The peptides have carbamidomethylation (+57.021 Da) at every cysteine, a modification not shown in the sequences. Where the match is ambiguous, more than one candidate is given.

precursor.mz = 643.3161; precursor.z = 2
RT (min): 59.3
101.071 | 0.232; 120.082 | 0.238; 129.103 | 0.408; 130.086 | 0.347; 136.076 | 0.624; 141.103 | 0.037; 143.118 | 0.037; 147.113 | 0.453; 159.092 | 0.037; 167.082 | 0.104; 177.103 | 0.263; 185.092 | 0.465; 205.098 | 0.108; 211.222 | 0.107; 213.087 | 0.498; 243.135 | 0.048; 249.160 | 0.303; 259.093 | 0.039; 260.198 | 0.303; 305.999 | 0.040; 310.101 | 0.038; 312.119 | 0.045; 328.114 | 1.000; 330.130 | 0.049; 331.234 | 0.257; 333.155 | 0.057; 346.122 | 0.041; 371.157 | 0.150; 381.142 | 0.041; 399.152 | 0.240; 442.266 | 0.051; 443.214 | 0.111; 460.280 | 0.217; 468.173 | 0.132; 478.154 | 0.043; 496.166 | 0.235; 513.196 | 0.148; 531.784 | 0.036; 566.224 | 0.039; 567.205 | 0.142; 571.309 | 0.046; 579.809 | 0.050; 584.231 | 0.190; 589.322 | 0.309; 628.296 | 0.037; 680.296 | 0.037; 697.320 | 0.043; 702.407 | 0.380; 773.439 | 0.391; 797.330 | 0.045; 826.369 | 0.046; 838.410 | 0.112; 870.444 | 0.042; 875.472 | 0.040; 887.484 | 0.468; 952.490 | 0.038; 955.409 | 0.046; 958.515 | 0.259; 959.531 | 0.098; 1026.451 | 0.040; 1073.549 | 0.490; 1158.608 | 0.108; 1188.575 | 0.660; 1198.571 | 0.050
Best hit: PDDANALEEALK (confidence 99%)
Mods: none | Calculated mass: 1284.6198 Da | Mass error: -1.6 ppm | Explained intensity: 74% | Cleavages seen: 11 of 11 | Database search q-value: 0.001 | Organism: Clostridioides difficile | Measured neutral mass: 1284.618 Da
Peaks accounted for:
101.071 | 0.232 unassigned; 120.082 | 0.238 unassigned; 129.103 | 0.408 y1-18; 130.086 | 0.347 y1-17; 136.076 | 0.624 unassigned; 141.103 | 0.037 unassigned; 143.118 | 0.037 unassigned; 147.113 | 0.453 y1; 159.092 | 0.037 unassigned; 167.082 | 0.104 unassigned; 177.103 | 0.263 unassigned; 185.092 | 0.465 a2; 205.098 | 0.108 unassigned; 211.222 | 0.107 unassigned; 213.087 | 0.498 b2; 243.135 | 0.048 internal-LE; 249.160 | 0.303 unassigned; 259.093 | 0.039 internal-EE; 260.198 | 0.303 y2; 305.999 | 0.040 unassigned; 310.101 | 0.038 b3-18; 312.119 | 0.045 internal-EEA-18; 328.114 | 1.000 b3; 330.130 | 0.049 internal-EEA; 331.234 | 0.257 y3; 333.155 | 0.057 unassigned; 346.122 | 0.041 unassigned; 371.157 | 0.150 a4; 381.142 | 0.041 b4-18; 399.152 | 0.240 b4; 442.266 | 0.051 y4-18; 443.214 | 0.111 internal-ALEE; 460.280 | 0.217 y4; 468.173 | 0.132 unassigned; 478.154 | 0.043 unassigned; 496.166 | 0.235 b5-17; 513.196 | 0.148 b5; 531.784 | 0.036 unassigned; 566.224 | 0.039 b6-18; 567.205 | 0.142 b6-17; 571.309 | 0.046 y5-18; 579.809 | 0.050 unassigned; 584.231 | 0.190 b6; 589.322 | 0.309 y5; 628.296 | 0.037 unassigned; 680.296 | 0.037 b7-17; 697.320 | 0.043 b7; 702.407 | 0.380 y6; 773.439 | 0.391 y7; 797.330 | 0.045 unassigned; 826.369 | 0.046 b8; 838.410 | 0.112 unassigned; 870.444 | 0.042 unassigned; 875.472 | 0.040 unassigned; 887.484 | 0.468 y8; 952.490 | 0.038 unassigned; 955.409 | 0.046 b9; 958.515 | 0.259 y9; 959.531 | 0.098 unassigned; 1026.451 | 0.040 b10; 1073.549 | 0.490 y10; 1158.608 | 0.108 unassigned; 1188.575 | 0.660 y11; 1198.571 | 0.050 unassigned

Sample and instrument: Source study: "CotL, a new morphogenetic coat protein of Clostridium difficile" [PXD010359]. The sample was obtained from Clostridioides difficile 630. Experimental condition: strain: 630; material: spores; extract: total spore proteins, urea 8 M. Digestion enzyme: trypsin. Data were collected with HCD fragmentation on Q Exactive HF.